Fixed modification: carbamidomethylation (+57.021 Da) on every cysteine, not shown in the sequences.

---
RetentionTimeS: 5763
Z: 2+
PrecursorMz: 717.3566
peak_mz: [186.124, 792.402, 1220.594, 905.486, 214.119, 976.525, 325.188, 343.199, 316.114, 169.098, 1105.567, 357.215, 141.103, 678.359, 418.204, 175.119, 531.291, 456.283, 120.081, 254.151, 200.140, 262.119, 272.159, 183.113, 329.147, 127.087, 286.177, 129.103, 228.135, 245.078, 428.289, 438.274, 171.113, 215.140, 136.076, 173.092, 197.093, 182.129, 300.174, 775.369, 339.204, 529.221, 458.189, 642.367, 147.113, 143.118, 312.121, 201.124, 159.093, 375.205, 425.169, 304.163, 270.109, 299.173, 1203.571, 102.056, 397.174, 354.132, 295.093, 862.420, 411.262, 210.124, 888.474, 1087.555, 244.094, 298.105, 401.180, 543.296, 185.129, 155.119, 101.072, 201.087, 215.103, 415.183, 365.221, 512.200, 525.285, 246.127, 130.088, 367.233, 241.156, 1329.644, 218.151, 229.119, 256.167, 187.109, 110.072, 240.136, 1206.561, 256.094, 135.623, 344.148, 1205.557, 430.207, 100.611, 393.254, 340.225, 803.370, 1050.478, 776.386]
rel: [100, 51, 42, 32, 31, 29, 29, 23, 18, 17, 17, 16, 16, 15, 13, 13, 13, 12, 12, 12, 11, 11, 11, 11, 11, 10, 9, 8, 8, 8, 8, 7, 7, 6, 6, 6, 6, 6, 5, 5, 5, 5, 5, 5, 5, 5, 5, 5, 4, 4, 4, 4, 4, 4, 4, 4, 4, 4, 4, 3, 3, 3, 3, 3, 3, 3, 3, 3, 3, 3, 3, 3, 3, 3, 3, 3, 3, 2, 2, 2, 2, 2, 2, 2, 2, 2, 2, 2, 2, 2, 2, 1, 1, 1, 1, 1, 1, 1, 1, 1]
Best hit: NVDEAINFINER
Match probability: 99%
Mods: none; Monoisotopic mass: 1432.6947 Da; Share of listed intensity explained: 61%
Annotation:
  102.056 E immonium
  120.081 F immonium
  173.092 internal EA-CO
  175.119 y1+
  185.129 internal AI
  186.124 a2+
  187.109 internal VD-CO
  197.093 b2-NH3+
  200.140 internal IN-CO
  201.087 internal EA
  214.119 b2+
  215.103 internal VD
  228.135 internal IN
  244.094 internal NE
  245.078 internal DE
  262.119 internal NF
  298.105 internal DEA-H2O
  299.173 internal AIN
  304.163 y2+
  312.121 b3-NH3+
  316.114 internal DEA
  329.147 b3+
  344.148 internal VDE
  375.205 internal INF
  401.180 y3-NH3+
  415.183 internal VDEA
  418.204 y3+
  458.189 b4+
  512.200 b5-NH3+
  531.291 y4+
  678.359 y5+
  775.369 y6-NH3+
  792.402 y6+
  905.486 y7+
  976.525 y8+
  1087.555 y9-H2O+
  1105.567 y9+
  1203.571 y10-NH3+
  1220.594 y10+

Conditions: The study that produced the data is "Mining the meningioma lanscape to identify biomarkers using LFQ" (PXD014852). The sample analysed here came from Homo sapiens. Sample conditions: material: brain tumor tissue; clinical group: meningioma. Proteins were subjected to digestion with trypsin. MS instrument: Q Exactive | fragmentation: HCD.